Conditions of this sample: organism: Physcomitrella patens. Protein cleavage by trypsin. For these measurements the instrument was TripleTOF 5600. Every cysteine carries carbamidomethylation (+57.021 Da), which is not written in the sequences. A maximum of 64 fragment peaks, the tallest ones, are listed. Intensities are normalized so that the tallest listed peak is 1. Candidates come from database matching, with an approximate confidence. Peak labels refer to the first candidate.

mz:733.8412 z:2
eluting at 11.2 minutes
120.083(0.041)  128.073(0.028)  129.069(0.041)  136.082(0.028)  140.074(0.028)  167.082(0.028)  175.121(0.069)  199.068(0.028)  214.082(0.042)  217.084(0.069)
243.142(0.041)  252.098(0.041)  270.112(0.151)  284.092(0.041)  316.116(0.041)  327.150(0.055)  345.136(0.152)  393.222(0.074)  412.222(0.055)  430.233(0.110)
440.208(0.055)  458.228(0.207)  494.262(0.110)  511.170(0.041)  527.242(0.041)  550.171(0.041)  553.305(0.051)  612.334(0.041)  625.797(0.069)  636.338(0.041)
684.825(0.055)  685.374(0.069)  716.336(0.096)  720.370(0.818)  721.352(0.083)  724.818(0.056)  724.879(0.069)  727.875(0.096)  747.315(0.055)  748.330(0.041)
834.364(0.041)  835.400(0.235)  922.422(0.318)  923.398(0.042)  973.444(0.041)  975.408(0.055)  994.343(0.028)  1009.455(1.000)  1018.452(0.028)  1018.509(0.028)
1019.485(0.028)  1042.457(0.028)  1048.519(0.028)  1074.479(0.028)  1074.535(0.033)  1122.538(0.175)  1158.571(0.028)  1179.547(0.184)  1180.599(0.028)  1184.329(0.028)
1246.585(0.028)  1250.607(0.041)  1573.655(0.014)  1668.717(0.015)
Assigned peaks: y1 (175.121) | y3 (393.222) | y6 (720.370) | y7 (835.400) | y8 (922.422) | y9 (1009.455) | y10 (1122.538) | y11 (1179.547) | y12 (1250.607) | y12(2+) (625.797) | b2 (217.084) | b4 (345.136) | b5 (458.228) | b8 (747.315) | b11 (1074.479) | b2-H2O (199.068) | b3-H2O (270.112) | b5-H2O (440.208) | b6-H2O (527.242) | a5 (430.233) | imm(F) (120.083)
Possible peptides: {"DTAGLSSDPETFAR": "very strong"}
Elemental formula: C61H95N17O25 | Monoisotopic mass: 1465.6685 Da | Matched intensity: 68% | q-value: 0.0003 | Specificity: one end was not made by the enzyme | Order not fixed by the main ion series: D1-T2, P9-T11, F12-A13